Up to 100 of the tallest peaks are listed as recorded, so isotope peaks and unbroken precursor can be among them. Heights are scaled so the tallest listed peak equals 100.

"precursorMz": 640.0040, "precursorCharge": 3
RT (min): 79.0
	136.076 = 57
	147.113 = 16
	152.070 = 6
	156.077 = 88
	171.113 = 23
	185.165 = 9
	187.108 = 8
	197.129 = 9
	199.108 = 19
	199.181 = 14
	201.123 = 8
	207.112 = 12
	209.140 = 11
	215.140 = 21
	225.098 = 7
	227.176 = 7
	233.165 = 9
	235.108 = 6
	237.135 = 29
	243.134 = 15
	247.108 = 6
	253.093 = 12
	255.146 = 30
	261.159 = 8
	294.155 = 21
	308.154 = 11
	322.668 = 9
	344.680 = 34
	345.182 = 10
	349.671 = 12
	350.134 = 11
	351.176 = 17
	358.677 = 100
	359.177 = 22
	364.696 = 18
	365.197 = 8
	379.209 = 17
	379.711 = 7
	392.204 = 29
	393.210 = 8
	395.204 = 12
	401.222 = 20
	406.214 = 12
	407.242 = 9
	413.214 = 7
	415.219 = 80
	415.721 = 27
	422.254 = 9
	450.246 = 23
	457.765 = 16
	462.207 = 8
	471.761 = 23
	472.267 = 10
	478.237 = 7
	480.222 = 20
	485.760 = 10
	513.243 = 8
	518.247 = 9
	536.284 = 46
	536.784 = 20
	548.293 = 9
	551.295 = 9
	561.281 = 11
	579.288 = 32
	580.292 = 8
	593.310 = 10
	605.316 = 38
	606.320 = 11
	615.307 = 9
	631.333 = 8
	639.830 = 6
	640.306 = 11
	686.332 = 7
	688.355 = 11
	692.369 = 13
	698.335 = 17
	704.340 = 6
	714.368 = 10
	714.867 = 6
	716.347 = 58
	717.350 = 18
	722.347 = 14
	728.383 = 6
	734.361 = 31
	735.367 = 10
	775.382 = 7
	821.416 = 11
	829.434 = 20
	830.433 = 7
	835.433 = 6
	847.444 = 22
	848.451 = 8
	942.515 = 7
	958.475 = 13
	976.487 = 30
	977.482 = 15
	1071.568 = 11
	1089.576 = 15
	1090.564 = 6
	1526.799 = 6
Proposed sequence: TPSHGVHLIEIEGGVHVH
ID confidence: high
Runners-up: -
PTMs: none
Precursor error: +2.3 ppm
Bond coverage: 15 of 17
Residues the ladder does not order: S3-G5
Labelled peaks:
  156.077 y1
  171.113 a2
  199.108 b2
  199.181 int(LI-28)
  215.140 int(IE-28)
  225.098 int(SH)
  227.176 int(LI)
  237.135 y2-18
  243.134 int(IE)
  255.146 y2
  294.155 int(HGV)
  349.671 b7-18^2
  351.176 int(GGVH)
  358.677 b7^2
  359.177 b7^2 isotope
  392.204 y3
  393.210 y3 isotope
  406.214 b8-18^2
  407.242 int(GVHL)
  415.219 b8^2
  415.721 b8^2 isotope
  462.207 b5-18
  471.761 b9^2
  472.267 b9^2 isotope
  480.222 b5
  536.284 b10^2
  536.784 b10^2 isotope
  548.293 y5
  551.295 a6
  561.281 b6-18
  579.288 b6
  580.292 b6 isotope
  605.316 y6
  606.320 y17^3
  688.355 a7
  698.335 b7-18
  714.368 b14^2
  714.867 b14^2 isotope
  716.347 b7
  717.350 b7 isotope
  734.361 y7
  735.367 y7 isotope
  829.434 b8
  830.433 b8 isotope
  847.444 y8
  848.451 y8 isotope
  942.515 b9
  958.475 y9-18
  976.487 y9
  977.482 y9 isotope
  1071.568 b10
  1089.576 y10
  1526.799 b15

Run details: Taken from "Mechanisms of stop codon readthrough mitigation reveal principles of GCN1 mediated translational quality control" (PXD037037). Species in the dataset: Caenorhabditis elegans and Homo sapiens. The peptides result from digestion with trypsin. Setup: Q Exactive HF, HCD.